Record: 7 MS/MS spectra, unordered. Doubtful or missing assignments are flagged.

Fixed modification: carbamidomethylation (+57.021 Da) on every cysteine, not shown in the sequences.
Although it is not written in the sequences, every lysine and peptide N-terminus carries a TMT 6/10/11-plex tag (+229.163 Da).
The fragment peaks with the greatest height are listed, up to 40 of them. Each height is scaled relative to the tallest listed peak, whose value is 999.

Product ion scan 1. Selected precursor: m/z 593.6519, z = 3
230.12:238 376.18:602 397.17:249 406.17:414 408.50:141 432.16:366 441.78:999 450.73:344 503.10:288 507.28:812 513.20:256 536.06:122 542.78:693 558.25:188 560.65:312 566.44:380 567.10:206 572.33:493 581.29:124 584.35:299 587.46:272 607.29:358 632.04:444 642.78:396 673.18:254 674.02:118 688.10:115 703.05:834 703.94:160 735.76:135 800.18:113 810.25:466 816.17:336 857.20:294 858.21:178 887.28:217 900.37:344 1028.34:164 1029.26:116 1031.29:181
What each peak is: nothing assigned
Peptide matches: unassigned

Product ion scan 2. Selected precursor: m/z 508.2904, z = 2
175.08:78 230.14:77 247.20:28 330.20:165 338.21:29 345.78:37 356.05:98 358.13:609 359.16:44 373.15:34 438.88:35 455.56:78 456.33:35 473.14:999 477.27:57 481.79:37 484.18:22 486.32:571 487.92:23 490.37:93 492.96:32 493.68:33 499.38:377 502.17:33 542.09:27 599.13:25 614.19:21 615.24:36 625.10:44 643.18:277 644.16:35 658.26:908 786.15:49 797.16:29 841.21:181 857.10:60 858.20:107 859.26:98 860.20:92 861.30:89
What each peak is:
175.08 → y1
373.15 → y3
658.26 → y6
358.13 → b1
542.09 → b3
643.18 → b4
841.21 → b6
356.05 → y3-17
330.20 → a1
615.24 → a4
499.38 → prec-18^2
359.16 → b1 13C
644.16 → b4 13C
Peptide matches:
1) QPSTPTR, probability 30%
2) none of these, probability 70%

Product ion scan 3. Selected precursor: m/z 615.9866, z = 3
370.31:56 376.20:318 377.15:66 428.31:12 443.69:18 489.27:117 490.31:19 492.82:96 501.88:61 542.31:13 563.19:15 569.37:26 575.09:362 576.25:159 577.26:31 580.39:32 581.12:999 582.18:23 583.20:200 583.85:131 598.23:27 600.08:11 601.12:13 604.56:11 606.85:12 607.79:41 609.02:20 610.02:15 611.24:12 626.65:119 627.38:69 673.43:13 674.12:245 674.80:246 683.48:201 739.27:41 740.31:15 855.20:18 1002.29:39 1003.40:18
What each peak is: nothing assigned
Peptide matches: no peptide assigned

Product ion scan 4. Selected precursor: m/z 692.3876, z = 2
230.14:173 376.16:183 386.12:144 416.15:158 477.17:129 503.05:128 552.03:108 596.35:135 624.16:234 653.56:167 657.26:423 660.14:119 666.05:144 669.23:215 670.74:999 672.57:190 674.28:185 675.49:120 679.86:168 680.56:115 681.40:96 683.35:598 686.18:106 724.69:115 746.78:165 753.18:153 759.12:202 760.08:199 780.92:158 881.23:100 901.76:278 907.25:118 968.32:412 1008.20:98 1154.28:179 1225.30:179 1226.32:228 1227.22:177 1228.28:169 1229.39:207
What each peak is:
376.16 → y1
477.17 → y2
624.16 → y3
753.18 → y4
881.23 → y5
968.32 → y6
416.15 → b1
503.05 → b2
907.25 → b5
1008.20 → b6
683.35 → prec-18^2
Peptide matches:
1) WSQEFTK, probability 90%
Mods: only the fixed ones
Explained intensity: 28%
Backbone bonds with an ion: 6 of 6
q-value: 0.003
Source protein: Endoribonuclease Dicer (Dicer1, Q8R418)
Residues whose order the peaks leave open: none

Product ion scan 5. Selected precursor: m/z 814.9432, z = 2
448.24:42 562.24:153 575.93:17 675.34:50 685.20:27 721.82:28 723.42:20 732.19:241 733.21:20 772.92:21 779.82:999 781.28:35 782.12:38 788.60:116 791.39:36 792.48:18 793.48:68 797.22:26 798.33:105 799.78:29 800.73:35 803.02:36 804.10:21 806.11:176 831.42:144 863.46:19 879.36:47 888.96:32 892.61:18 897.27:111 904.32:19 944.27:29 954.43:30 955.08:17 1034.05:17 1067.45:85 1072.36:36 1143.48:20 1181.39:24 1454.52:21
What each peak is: nothing assigned
Peptide matches: unassigned

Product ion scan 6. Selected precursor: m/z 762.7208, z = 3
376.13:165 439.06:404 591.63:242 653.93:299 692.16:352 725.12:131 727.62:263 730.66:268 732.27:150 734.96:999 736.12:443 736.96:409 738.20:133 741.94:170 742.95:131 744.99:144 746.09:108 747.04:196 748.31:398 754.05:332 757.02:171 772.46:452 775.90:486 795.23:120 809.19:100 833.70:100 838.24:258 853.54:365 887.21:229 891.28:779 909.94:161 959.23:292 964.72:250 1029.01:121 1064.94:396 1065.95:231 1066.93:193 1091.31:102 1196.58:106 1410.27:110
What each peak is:
376.13 → y1
775.90 → y10^2
833.70 → y11^2
964.72 → y13^2
772.46 → y4-18
757.02 → prec-18^3
Peptide matches:
1) EYVDICWVDSEERK, probability 75%
2) none of these, probability 25%

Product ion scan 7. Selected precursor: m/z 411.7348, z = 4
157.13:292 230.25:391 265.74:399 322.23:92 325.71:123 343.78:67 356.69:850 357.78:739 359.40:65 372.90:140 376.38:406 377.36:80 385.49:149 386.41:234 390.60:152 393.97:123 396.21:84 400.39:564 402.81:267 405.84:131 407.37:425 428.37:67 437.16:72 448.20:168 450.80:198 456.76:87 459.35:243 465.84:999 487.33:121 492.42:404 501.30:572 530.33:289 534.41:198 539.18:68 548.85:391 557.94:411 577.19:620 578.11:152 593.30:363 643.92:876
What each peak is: nothing assigned
Peptide matches: unknown

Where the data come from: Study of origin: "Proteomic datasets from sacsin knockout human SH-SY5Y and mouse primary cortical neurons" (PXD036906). Derived from Mus musculus. The digestion used trypsin. Frag. method: CID. Low-resolution MS/MS; allow 0.5 m/z on fragment masses.